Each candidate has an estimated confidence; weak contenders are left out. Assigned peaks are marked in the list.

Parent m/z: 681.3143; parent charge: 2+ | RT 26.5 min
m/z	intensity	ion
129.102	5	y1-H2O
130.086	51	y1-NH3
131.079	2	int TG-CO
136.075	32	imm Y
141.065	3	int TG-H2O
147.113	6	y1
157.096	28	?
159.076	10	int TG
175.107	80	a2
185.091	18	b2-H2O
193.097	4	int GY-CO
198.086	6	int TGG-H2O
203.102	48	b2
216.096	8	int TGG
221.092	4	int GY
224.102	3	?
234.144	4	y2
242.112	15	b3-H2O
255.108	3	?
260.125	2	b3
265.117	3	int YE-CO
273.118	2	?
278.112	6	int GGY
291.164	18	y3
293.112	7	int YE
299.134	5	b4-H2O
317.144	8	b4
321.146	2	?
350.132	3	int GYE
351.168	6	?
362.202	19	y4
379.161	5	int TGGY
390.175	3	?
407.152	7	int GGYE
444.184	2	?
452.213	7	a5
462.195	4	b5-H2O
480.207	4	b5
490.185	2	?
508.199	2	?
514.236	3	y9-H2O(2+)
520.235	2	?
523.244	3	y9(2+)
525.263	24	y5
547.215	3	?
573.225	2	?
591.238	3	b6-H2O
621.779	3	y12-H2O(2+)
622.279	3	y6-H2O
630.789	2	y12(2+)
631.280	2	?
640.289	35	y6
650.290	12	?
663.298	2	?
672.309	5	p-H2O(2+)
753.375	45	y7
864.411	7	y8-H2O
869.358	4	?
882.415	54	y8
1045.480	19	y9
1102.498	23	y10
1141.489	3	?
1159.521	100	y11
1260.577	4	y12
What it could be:
1) TTGGYEIDYAGSK | confident
Modified residues: none | Calculated monoisotopic mass: 1360.6147 Da | Explained intensity: 90% | Backbone bonds with an ion: 12 of 12 | From protein: DnaJ homolog subfamily C member 10 (dnj-27, Q9XWE1) | Protein's organism: Caenorhabditis elegans

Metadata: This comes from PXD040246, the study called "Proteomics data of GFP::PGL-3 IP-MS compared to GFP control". This one is from Caenorhabditis elegans. Sample details: material: embryos; treatment: heat stress (26 °C); extract: GFP-Trap immunoprecipitation. The digest was prepared with trypsin. The fragmentation method was HCD, and the measurements were made on Orbitrap Exploris 480.